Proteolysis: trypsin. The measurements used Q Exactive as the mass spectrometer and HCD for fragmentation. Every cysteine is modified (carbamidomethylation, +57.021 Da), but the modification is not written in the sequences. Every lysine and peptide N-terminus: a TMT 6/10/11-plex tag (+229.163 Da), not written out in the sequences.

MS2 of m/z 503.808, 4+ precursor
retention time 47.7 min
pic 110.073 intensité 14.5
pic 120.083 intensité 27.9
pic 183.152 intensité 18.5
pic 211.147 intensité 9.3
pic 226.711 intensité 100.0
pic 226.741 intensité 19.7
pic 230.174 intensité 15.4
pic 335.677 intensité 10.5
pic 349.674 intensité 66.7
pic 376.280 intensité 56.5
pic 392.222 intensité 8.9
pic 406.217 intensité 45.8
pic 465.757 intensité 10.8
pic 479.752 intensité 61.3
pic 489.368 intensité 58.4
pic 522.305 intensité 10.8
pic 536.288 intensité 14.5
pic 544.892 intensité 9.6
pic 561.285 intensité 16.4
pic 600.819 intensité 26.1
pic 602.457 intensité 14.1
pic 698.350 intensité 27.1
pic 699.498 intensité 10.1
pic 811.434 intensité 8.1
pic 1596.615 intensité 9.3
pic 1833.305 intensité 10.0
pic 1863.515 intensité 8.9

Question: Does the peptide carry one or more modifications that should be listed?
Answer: None to report.

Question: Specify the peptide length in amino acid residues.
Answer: Its length is 13 residues.

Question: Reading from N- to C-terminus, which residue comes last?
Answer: Lysine [K].

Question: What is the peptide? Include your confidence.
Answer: DTDHLFIELPLLK (confidence 0.99)

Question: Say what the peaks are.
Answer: 110.073 = H immonium, 120.083 = F immonium, 183.152 = int. LP-CO, 211.147 = int. LP, 230.174 = intact tag, 349.674 = b(4)++, 376.280 = y(1)+, 406.217 = b(5)++, 479.752 = b(6)++, 489.368 = y(2)+, 536.288 = b(7)++, 561.285 = b(3)+, 600.819 = b(8)++, 602.457 = y(3)+, 698.350 = b(4)+, 699.498 = y(4)+, 811.434 = b(5)+

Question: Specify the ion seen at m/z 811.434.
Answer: m/z 811.434 is labelled b(5)+, which refers to the first 5 residues (DTDHL), charge 1+.

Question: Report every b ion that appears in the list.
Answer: b3, b4, b5, b6, b7 and b8.

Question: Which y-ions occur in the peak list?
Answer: y1, y2, y3 and y4.

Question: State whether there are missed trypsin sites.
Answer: Zero.